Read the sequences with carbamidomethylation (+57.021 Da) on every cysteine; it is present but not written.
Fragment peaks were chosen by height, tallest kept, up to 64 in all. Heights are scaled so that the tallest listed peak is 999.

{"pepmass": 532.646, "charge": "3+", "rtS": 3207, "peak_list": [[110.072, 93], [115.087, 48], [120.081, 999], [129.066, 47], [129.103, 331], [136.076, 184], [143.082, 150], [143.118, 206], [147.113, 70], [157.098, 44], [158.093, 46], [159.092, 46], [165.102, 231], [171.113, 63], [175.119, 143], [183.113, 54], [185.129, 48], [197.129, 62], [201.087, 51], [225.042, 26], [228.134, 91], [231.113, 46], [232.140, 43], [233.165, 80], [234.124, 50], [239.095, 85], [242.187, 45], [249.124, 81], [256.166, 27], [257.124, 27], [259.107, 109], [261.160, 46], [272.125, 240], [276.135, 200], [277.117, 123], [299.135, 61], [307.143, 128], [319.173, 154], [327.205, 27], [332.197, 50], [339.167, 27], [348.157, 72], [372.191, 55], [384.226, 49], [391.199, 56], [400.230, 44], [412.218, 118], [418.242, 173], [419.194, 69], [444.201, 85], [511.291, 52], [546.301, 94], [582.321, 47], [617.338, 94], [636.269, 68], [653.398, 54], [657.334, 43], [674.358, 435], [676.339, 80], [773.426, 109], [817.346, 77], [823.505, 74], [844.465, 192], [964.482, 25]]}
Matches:
1. LKPSNLVAVGAQVSGR | confident
Mods: none
Assigned peaks:
175.119: y1
232.140: y2
319.173: y3
418.242: y4
546.301: y5
617.338: y6
674.358: y7
773.426: y8
844.465: y9
242.187: b2
653.398: b6
327.205: b6 2+
823.505: b8
158.093: y1-NH3
400.230: y4-H2O
657.334: y7-NH3
228.134: internal AVG
257.124: internal GAQ
299.135: internal PSN
372.191: internal QVSG
412.218: internal PSNL
511.291: internal PSNLV

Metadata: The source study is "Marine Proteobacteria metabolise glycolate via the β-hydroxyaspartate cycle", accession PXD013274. organism=Paracoccus denitrificans PD1222. Proteins were proteolysed with trypsin. Acquisition was done on Q Exactive.